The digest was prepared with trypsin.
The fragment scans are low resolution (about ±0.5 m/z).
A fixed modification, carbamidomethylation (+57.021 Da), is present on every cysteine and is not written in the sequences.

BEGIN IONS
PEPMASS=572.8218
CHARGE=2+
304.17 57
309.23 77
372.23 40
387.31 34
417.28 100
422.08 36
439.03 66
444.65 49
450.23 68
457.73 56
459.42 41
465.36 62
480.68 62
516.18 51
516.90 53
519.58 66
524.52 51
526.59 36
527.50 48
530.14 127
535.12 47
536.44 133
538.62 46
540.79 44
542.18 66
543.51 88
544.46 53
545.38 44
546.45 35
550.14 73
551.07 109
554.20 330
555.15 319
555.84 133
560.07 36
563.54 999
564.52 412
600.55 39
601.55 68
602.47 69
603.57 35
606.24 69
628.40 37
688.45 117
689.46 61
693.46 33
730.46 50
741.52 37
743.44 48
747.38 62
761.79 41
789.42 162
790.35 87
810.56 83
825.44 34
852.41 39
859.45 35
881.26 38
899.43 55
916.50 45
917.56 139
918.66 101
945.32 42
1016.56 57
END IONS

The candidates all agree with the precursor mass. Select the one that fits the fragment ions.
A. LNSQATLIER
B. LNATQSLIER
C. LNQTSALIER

C

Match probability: 0.99
Assignments:
304.17: y2
417.28: y3
563.54: precursor-H2O 2+
688.45: y6
689.46: y6 isotope
789.42: y7
790.35: y7 isotope
917.56: y8
918.66: y8 isotope